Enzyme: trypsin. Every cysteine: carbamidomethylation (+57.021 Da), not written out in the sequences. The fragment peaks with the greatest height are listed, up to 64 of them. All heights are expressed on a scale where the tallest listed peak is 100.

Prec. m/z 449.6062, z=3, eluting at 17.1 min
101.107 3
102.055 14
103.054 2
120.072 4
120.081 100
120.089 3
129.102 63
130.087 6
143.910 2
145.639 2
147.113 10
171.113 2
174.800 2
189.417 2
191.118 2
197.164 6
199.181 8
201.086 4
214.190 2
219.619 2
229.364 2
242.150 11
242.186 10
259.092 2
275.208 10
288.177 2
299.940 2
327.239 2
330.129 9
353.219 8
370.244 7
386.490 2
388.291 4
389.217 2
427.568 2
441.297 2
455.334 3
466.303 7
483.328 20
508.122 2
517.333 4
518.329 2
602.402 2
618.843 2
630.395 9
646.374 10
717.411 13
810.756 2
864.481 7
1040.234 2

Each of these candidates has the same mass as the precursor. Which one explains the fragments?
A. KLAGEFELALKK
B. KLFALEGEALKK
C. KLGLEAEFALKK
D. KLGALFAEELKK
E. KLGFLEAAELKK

Answer: D, KLGALFAEELKK. Counting the matched b and y ions gives 5 for A, 4 for B, 4 for C, 11 for D and 5 for E.

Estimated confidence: 0.99
What each peak is:
147.113 y1 +K
275.208 y2 +K
388.291 y3 +L
517.333 y4 +E
646.374 y5 +E
717.411 y6 +A
864.481 y7 +F
242.186 b2 +KL
370.244 b4 +GA
483.328 b5 +L
630.395 b6 +F
129.102 y1-H2O
130.087 y1-NH3
353.219 b4-NH3
466.303 b5-NH3
101.107 a1
214.190 a2
455.334 a5
602.402 a6
171.113 int. LG
201.086 int. AE
242.150 int. LGA
259.092 int. EE
330.129 int. AEE
389.217 int. GALF
102.055 immonium E
120.081 immonium F